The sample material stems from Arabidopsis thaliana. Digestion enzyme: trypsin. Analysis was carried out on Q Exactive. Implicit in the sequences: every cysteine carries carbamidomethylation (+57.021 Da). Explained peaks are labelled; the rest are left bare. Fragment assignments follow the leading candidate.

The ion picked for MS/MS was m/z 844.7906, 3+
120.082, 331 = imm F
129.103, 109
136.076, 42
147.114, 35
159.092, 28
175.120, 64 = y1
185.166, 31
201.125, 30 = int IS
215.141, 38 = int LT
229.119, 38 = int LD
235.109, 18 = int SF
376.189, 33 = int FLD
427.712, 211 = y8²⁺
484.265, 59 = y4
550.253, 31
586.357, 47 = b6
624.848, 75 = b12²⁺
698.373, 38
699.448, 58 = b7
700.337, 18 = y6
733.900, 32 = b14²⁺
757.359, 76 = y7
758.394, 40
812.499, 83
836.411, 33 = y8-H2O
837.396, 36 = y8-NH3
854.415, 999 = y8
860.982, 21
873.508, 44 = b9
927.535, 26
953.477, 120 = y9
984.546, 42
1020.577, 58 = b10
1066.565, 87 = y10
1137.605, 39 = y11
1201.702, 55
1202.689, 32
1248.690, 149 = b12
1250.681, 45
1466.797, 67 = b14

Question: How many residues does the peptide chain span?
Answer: Length: 24 residues.

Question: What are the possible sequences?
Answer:
1) KLTGSVISSFLDFALVPGSEAHTR (confidence 0.99)

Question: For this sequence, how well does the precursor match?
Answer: m/z calculated: 844.7867. Resulting error: +4.6 ppm.

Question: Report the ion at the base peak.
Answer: m/z 854.415 = y8; the last 8 residues (PGSEAHTR), charge 1+.

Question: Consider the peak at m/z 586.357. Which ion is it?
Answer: m/z 586.357 corresponds to b6, i.e. the first 6 residues (KLTGSV), charge 1+.

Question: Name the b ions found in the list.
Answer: b6, b7, b9, b10, b12 and b14.